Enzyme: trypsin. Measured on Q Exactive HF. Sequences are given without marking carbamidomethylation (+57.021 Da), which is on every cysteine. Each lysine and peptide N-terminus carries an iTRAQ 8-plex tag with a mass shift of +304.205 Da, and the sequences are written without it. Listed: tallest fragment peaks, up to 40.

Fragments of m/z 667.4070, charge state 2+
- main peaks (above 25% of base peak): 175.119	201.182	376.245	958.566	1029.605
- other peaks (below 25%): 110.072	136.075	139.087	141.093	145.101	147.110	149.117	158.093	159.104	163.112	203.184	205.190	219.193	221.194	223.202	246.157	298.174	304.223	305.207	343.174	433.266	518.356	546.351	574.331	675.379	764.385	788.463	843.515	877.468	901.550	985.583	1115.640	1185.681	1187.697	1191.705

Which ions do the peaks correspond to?
175.119 = y1, 246.157 = y2, 574.331 = y5, 675.379 = y6, 788.463 = y7, 901.550 = y8, 958.566 = y9, 376.245 = b1, 433.266 = b2, 546.351 = b3, 158.093 = y1-NH3, 343.174 = y3-NH3, 843.515 = b6-H2O, 518.356 = a3

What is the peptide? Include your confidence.
1. AGILTTLNAR | 99%